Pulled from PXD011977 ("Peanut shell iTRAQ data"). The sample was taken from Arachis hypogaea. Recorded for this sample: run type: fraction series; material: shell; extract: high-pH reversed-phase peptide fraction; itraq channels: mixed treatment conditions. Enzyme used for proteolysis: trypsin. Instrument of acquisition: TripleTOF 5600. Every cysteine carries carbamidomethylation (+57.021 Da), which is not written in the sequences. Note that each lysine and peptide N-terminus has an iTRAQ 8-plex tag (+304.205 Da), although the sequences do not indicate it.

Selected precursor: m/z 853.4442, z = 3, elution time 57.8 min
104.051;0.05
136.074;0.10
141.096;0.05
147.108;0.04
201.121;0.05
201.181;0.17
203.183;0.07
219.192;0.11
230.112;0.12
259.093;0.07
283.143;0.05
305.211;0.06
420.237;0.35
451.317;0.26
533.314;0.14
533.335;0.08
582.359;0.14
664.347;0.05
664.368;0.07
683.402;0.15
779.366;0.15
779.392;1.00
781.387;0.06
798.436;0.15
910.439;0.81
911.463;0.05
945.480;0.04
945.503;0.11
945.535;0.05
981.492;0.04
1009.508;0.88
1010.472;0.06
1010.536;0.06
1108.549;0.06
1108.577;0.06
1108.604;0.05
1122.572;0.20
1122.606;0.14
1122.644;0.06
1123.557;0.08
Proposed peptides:
1. DIMDMVLVTQYFDTMK: 99%
Formula: C100[13C]14H184N24[15N]2O33S3
Matched intensity: 74%
Backbone bonds with an ion: 13 of 15
Observed mass: 2557.311 Da
Order taken from the database: V8-Q10
Peak annotations: 104.051 imm M, 136.074 imm Y, 230.112 internal TQ, 305.211 whole tag, 420.237 b1, 451.317 y1, 533.314 b2, 582.359 y2, 664.368 b3, 683.402 y3, 779.392 b4, 798.436 y4, 910.439 b5, 945.503 y5, 1009.508 b6, 1108.577 y6, 1122.572 b7